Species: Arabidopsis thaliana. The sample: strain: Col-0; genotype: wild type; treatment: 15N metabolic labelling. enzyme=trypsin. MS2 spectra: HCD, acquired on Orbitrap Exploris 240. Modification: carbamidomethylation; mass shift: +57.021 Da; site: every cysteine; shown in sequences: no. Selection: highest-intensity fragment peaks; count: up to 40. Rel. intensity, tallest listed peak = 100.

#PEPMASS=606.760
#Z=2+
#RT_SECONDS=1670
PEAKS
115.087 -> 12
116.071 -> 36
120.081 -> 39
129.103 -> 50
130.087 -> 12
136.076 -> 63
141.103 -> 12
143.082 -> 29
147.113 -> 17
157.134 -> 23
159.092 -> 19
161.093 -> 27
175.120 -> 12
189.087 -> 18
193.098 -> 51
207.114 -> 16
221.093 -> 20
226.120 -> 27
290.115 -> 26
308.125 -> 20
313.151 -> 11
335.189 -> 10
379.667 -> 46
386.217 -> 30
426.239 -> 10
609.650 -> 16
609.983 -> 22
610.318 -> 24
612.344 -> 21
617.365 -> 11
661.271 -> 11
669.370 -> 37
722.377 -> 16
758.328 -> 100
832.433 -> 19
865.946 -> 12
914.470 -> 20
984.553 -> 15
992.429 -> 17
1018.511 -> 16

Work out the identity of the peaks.
175.120  y1 +R
386.217  y4 +GPG
661.271  y6 +CD
758.328  y7 +P
379.667  y7++
992.429  y9 +SF
221.093  b2 +GY
308.125  b3 +S
290.115  b3-H2O
193.098  a2
120.081  immonium F
136.076  immonium Y

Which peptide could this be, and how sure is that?
GYSFPCDGPGR
Certainty: confident, 99%